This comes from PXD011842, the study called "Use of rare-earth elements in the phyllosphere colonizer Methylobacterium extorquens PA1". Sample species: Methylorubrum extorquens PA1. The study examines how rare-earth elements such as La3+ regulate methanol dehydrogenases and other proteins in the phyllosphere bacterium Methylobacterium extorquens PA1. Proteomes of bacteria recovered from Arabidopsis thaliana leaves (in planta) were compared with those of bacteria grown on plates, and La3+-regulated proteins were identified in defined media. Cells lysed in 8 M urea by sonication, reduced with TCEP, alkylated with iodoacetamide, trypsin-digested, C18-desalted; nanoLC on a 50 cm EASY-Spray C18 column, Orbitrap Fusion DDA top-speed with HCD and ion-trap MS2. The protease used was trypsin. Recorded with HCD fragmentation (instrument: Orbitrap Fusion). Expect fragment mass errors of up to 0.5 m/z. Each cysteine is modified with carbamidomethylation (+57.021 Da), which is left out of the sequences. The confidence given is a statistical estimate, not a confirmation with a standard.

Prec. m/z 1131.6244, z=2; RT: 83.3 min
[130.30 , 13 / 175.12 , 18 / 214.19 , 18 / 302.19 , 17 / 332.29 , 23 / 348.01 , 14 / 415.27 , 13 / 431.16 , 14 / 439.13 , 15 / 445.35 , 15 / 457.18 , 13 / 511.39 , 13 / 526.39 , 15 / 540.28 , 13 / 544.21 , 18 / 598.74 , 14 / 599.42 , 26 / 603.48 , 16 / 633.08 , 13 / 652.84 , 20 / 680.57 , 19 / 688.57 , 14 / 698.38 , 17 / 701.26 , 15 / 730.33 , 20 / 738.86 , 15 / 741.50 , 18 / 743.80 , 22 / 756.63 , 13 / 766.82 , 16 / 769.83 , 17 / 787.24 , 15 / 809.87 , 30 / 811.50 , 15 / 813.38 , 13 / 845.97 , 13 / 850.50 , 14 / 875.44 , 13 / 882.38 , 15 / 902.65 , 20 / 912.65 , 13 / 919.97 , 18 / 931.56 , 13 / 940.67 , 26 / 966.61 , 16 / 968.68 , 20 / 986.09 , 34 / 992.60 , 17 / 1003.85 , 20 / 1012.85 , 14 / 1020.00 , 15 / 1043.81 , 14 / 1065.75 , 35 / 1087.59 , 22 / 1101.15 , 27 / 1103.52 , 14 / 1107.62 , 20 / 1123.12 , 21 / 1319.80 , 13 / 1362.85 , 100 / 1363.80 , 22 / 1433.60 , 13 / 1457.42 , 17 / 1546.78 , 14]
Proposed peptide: SLMLVTALAPSIGYDKAAEIAK [very strong, 99%]
Formula: C102H172N24O31S; Mass error: +0.1 ppm; Matched intensity: 29%; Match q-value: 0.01; Taxon: Methylorubrum extorquens; Residues whose order the peaks leave open: S1-M3, L8-A9, P10-I12, G13-D15, K16-K22
What each peak is: b(3) at 332.29, b(4) at 445.35, b(5)-H2O at 526.39, b(5) at 544.21, a(7) at 688.57, b(7)-H2O at 698.38, y(7) at 730.33, y(16)²⁺ at 809.87, b(8)-H2O at 811.50, y(10) at 1065.75, y(13) at 1362.85, y(13) isotope at 1363.80, y(15) at 1546.78